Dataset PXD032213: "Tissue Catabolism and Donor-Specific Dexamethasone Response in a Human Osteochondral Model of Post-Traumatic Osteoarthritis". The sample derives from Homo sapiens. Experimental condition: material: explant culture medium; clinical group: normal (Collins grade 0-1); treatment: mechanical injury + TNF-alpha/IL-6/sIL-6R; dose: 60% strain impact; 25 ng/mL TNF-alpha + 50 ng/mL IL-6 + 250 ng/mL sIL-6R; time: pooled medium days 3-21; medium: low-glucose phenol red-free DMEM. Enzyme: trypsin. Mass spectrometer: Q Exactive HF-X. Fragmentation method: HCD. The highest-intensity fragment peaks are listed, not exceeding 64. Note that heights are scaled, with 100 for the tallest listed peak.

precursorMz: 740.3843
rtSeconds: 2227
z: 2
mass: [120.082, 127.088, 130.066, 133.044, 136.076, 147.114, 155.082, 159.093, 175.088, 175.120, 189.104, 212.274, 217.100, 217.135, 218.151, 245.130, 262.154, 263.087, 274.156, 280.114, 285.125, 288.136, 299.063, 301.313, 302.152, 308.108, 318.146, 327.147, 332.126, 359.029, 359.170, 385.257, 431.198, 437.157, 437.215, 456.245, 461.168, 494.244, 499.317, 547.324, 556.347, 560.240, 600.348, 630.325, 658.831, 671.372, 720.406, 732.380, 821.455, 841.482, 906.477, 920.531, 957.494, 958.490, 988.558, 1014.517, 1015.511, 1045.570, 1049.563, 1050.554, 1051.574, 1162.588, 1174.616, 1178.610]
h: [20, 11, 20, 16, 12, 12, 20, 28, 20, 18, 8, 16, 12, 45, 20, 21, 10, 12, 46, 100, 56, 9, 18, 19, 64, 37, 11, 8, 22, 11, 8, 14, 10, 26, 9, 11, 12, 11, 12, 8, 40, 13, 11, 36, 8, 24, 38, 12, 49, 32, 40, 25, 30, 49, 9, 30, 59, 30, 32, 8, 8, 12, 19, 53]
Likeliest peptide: MGLEELQSQFGLK [0.90]
Modified residues: none | Chemical formula: C65H106N16O21S | Theoretical neutral mass: 1478.7439 Da | Precursor mass error: +6.8 ppm | Intensity explained: 18% | Backbone bonds with an ion: 4 of 12 | Protein's organism: Homo sapiens | Neutral mass: 1478.754 Da | Residues whose order the peaks leave open: M1-L3, L6-L12
Matched peaks:
m/z 120.082: immonium F
m/z 147.114: y1
m/z 274.156: a3
m/z 302.152: b3
m/z 431.198: b4
m/z 560.240: b5
m/z 920.531: y8
m/z 1049.563: y9
m/z 1178.610: y10
Probable second peptide in the scan: C[Carbamidomethyl]FEGFGIDGPAIAK, charge 2, m/z 741.36; its peaks: y2 218.151, b2 308.108, y6 556.347, y7 671.372, y9 841.482, y11 1045.570, y12 1174.616